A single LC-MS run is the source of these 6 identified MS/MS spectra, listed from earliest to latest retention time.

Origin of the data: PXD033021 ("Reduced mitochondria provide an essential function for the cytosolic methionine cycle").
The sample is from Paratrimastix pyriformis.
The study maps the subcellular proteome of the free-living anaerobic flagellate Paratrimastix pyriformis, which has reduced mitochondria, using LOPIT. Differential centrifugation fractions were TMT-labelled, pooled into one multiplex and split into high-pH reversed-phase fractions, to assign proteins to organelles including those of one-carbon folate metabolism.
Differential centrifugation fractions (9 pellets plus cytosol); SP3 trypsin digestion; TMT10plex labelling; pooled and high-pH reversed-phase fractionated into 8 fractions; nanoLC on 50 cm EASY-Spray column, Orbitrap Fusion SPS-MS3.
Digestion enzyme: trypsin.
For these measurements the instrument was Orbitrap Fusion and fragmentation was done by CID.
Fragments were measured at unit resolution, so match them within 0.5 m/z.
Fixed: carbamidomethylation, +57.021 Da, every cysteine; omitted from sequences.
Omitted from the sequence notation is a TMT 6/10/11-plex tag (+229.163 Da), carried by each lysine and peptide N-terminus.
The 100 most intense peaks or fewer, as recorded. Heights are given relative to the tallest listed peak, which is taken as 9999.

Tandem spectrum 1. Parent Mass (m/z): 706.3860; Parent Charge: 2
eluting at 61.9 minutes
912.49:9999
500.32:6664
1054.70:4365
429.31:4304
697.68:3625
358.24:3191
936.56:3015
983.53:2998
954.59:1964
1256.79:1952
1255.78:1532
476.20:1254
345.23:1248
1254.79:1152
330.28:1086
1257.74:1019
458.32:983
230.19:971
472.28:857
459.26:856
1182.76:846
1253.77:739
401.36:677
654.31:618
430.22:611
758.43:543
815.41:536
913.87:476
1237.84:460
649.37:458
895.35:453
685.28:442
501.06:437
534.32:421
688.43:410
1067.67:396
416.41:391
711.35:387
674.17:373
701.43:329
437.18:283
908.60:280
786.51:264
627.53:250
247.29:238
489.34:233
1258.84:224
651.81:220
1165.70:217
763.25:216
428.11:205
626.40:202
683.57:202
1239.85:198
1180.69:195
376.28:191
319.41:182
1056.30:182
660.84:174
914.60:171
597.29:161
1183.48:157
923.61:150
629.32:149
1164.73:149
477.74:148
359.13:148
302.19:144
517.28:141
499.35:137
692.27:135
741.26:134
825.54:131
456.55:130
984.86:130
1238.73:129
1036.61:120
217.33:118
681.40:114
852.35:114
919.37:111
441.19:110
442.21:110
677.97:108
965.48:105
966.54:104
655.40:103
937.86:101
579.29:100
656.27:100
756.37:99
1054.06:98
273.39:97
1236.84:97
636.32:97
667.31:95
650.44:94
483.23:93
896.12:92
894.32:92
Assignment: QAAPGGPQPFGR
Assignment confidence: secure, 99%
Other contenders: none found
Elemental formula: C60[13C]4H99N18[15N]O17
Calculated monoisotopic mass: 1410.7571 Da
Explained intensity: 65%
Measured neutral mass: 1410.757 Da
Fragment ions: 330.28 = a1, 358.24 = b1, 359.13 = b1 iso1, 401.36 = a2, 429.31 = b2, 430.22 = b2 iso1, 458.32 = y4-H2O, 472.28 = a3, 476.20 = y4, 500.32 = b3, 626.40 = a5, 654.31 = b5, 655.40 = b5 iso1, 697.68 = p-H2O++, 701.43 = y6, 711.35 = b6, 758.43 = y7, 815.41 = y8, 908.60 = a8, 912.49 = y9, 936.56 = b8, 983.53 = y10, 1054.70 = y11

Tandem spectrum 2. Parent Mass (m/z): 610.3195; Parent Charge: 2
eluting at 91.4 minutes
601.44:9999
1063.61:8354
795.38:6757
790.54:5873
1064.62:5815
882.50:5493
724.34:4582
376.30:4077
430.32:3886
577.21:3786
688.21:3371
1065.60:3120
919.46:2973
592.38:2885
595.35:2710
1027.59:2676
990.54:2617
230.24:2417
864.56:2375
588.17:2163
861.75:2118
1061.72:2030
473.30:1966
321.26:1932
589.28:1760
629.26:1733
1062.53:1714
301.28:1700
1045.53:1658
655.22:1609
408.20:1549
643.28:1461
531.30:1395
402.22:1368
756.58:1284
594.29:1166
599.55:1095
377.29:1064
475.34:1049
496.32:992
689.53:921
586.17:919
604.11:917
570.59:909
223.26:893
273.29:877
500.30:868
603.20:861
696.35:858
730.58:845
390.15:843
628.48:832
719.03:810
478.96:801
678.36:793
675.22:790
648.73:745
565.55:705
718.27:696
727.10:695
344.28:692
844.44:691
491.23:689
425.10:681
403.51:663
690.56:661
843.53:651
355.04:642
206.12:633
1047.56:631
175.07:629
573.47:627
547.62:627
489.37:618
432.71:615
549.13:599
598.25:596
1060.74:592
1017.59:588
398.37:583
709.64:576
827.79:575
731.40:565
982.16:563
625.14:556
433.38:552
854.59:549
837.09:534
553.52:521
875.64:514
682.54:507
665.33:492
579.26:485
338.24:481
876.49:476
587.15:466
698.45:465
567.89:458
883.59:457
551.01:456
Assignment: AEFFASYR
Assignment confidence: secure, 99%
Other contenders: none found
Elemental formula: C55[13C]4H83N12[15N]O15
Calculated monoisotopic mass: 1218.6236 Da
Explained intensity: 40%
Measured neutral mass: 1218.624 Da
Fragment ions: 175.07 = y1, 273.29 = a1, 301.28 = b1, 321.26 = y2-NH3, 338.24 = y2, 402.22 = a2, 408.20 = y3-NH3, 425.10 = y3, 430.32 = b2, 496.32 = y4, 577.21 = b3, 601.44 = p-H2O++, 643.28 = y5, 724.34 = b4, 790.54 = y6, 795.38 = b5, 864.56 = b6-H2O, 882.50 = b6, 883.59 = b6 iso1, 919.46 = y7, 1017.59 = a7, 1027.59 = b7-H2O, 1045.53 = b7

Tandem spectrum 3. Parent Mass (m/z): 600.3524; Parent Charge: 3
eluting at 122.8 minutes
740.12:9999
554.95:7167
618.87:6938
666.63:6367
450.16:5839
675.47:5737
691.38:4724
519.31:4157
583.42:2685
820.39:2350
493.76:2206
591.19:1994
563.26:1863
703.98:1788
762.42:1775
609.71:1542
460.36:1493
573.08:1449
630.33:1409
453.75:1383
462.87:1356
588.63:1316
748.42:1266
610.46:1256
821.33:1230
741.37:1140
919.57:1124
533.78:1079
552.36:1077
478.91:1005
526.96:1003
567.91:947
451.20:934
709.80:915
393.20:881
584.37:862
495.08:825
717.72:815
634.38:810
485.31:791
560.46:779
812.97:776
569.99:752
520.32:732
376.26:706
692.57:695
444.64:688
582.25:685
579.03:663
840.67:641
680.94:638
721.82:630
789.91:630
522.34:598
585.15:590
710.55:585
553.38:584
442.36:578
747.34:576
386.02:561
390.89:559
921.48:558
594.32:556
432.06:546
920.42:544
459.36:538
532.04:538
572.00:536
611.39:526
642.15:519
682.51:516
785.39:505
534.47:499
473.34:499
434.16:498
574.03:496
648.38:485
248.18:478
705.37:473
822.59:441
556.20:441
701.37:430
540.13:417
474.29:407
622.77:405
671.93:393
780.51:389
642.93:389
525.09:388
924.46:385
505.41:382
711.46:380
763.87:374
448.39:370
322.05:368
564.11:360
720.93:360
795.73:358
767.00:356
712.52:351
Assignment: LVLPQSGLAGALGAM[Oxidation]R
Assignment confidence: secure, 99%
Other contenders: none found
Elemental formula: C76[13C]4H140N21[15N]O22S
Calculated monoisotopic mass: 1798.0338 Da
Explained intensity: 44%
Measured neutral mass: 1798.035 Da
Fragment ions: 322.05 = y2, 393.20 = y3, 442.36 = b2, 450.16 = y4, 451.20 = y4 iso1, 519.31 = b8++, 554.95 = b9++, 563.26 = y5, 564.11 = y5 iso1, 583.42 = b10++, 618.87 = b11++, 634.38 = y6, 666.63 = b12-H2O++, 675.47 = b12++, 691.38 = y7, 692.57 = y7 iso1, 703.98 = b13++, 762.42 = y8 or b5-H2O, 780.51 = b5, 924.46 = b7

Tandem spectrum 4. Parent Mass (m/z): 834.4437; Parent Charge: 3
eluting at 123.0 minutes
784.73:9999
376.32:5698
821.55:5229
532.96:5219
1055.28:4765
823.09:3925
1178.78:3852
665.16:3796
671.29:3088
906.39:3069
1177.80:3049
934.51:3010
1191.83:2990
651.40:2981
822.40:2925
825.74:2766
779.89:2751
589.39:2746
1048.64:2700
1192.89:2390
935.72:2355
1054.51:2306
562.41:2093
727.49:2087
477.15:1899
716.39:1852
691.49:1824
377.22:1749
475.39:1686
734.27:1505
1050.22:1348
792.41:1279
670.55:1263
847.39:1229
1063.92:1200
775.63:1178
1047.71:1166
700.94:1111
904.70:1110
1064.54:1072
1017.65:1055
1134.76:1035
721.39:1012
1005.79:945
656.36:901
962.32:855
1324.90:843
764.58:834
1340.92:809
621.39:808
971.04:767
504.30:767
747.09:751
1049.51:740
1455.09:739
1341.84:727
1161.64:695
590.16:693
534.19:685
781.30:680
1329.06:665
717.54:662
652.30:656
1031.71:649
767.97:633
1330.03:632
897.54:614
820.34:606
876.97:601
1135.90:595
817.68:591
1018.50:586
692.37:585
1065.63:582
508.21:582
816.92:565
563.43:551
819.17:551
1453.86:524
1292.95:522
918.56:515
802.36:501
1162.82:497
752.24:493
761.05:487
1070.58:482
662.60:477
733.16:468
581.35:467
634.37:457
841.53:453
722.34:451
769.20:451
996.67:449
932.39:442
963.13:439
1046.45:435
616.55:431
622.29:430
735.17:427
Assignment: FCAIASNAIYLNNEESVK
Assignment confidence: secure, 99%
Other contenders: none found
Elemental formula: C105[13C]8H179N25[15N]2O34S
Calculated monoisotopic mass: 2500.3038 Da
Explained intensity: 39%
Measured neutral mass: 2500.309 Da
Fragment ions: 376.32 = y1, 475.39 = y2, 532.96 = b8++, 562.41 = y3, 563.43 = y3 iso1, 589.39 = b9++, 671.29 = b10++, 691.49 = y4, 692.37 = y4 iso1, 721.39 = b4, 722.34 = b4 iso1, 727.49 = b11++, 775.63 = b12-H2O++, 784.73 = b12++, 792.41 = b5, 841.53 = b13++, 906.39 = b14++, 934.51 = y6, 1048.64 = y7, 1049.51 = y7 iso1, 1063.92 = b17++, 1064.54 = b8, 1065.63 = b8 iso1, 1161.64 = y8, 1162.82 = y8 iso1, 1177.80 = b9, 1453.86 = b11

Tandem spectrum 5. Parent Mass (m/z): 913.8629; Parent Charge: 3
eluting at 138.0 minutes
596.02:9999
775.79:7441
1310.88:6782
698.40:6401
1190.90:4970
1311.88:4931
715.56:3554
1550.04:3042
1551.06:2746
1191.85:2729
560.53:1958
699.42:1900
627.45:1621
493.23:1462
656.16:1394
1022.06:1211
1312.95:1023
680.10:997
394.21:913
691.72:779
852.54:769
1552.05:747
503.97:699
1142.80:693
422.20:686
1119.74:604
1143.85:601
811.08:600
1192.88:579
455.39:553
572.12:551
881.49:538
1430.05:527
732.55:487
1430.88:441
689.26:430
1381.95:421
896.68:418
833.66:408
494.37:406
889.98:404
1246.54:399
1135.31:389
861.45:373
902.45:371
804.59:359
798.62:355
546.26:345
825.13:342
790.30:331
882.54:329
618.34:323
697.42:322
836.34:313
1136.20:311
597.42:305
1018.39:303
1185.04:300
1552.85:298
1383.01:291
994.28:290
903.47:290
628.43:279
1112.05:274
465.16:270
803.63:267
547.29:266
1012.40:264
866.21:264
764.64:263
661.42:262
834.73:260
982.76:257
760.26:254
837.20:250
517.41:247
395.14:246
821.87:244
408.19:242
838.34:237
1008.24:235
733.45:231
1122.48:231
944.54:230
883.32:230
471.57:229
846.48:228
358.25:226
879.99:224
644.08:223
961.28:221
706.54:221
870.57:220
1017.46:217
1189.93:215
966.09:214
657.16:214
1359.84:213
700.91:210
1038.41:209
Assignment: QLGVAPGGPLAPAAPAPALTAATATLGR
Assignment confidence: secure, 99%
Other contenders: none found
Elemental formula: C120[13C]4H208N33[15N]O35
Calculated monoisotopic mass: 2738.5646 Da
Explained intensity: 71%
Measured neutral mass: 2738.567 Da
Fragment ions: 358.25 = b1, 471.57 = b2, 517.41 = y5, 560.53 = b10++, 596.02 = b11++, 618.34 = y6, 627.45 = b4, 628.43 = b4 iso1, 656.16 = y14++, 680.10 = b13++, 691.72 = y15++, 698.40 = b5, 699.42 = b5 iso1, 715.56 = b14++, 775.79 = y17++, 811.08 = y18++, 852.54 = b7, 861.45 = y9, 1022.06 = y23++, 1119.74 = b10, 1135.31 = y26++, 1142.80 = y12, 1143.85 = y12 iso1, 1190.90 = b11, 1310.88 = y14, 1311.88 = y14 iso1, 1381.95 = y15, 1383.01 = y15 iso1, 1430.05 = b14, 1430.88 = b14 iso1, 1550.04 = y17, 1551.06 = y17 iso1

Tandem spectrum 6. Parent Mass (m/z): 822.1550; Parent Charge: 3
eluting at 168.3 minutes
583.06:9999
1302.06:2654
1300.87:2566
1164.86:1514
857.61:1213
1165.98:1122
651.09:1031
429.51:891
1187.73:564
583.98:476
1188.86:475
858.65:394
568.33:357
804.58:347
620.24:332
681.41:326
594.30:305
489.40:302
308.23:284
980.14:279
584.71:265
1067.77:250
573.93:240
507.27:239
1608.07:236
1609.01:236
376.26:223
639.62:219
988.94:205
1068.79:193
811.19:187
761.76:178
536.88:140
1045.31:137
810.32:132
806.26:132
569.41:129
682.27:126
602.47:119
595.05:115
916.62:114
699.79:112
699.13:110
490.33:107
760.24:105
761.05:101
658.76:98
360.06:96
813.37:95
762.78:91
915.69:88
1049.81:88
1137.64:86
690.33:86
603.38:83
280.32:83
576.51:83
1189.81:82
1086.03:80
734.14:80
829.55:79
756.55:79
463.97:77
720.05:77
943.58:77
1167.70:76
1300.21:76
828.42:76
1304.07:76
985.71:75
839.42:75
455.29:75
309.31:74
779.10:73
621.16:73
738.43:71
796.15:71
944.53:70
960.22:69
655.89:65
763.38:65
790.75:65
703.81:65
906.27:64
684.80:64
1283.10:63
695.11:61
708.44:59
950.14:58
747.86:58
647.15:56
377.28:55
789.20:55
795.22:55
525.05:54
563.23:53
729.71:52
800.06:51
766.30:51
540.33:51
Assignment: GPAILFDEDLPPLPGTLIK
Assignment confidence: secure, 99%
Other contenders: none found
Elemental formula: C111[13C]8H192N22[15N]2O31
Calculated monoisotopic mass: 2463.4394 Da
Explained intensity: 70%
Measured neutral mass: 2463.443 Da
Fragment ions: 376.26 = y1, 377.28 = y1 iso1, 429.51 = y6++, 489.40 = y2, 490.33 = y2 iso1, 568.33 = b4, 569.41 = b4 iso1, 573.93 = y9-H2O++, 583.06 = y9++, 594.30 = b9++, 639.62 = y10++, 651.09 = b10++, 681.41 = b5, 682.27 = b5 iso1, 804.58 = b13++, 857.61 = y6, 858.65 = y6 iso1, 988.94 = b17++, 1067.77 = y8, 1068.79 = y8 iso1, 1164.86 = y9, 1165.98 = y9 iso1, 1187.73 = b9, 1188.86 = b9 iso1, 1300.87 = b10, 1608.07 = b13, 1609.01 = b13 iso1